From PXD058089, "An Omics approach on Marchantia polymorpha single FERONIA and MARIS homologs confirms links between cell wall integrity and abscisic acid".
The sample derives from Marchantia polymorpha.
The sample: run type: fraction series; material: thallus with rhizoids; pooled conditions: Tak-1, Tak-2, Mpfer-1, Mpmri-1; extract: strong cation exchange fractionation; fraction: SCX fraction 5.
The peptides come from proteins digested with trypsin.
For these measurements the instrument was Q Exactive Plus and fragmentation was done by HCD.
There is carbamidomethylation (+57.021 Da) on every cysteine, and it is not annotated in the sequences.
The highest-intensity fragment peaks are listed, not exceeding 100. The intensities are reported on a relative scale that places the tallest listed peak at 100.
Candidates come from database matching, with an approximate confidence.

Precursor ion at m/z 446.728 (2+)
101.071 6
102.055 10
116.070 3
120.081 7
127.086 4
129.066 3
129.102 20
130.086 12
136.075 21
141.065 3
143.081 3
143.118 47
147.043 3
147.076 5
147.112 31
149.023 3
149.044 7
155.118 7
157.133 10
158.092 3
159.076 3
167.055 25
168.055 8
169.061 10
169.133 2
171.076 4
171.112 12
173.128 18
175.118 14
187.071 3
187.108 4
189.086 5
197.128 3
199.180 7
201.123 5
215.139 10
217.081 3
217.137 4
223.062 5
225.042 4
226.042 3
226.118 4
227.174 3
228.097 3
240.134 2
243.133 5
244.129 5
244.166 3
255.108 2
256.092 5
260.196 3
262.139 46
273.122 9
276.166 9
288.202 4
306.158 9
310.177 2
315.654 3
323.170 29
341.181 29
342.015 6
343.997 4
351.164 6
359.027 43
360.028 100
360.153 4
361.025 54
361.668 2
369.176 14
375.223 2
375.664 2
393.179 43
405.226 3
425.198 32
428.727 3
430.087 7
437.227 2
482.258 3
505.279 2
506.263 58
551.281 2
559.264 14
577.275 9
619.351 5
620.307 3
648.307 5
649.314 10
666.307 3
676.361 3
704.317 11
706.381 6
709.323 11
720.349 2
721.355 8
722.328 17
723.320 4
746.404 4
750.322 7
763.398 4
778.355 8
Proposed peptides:
  EGSILMDK, probability 99%
Explained intensity: 26% | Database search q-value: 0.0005 | Species: Marchantia polymorpha | Precursor neutral mass: 891.441 Da | Order taken from the database: none
Peak assignments: 147.112 is y1+ +K | 262.139 is y2+ +D | 393.179 is y3+ +M | 506.263 is y4+ +L | 619.351 is y5+ +I | 310.177 is y5++ | 706.381 is y6+ +S | 763.398 is y7+ +G | 187.071 is b2+ +EG | 129.102 is y1-H2O+ | 130.086 is y1-NH3+ | 244.129 is y2-H2O+ | 169.061 is b2-H2O+ | 256.092 is b3-H2O+ | 369.176 is b4-H2O+ | 482.258 is b5-H2O+ | 102.055 is a1+ | 159.076 is a2+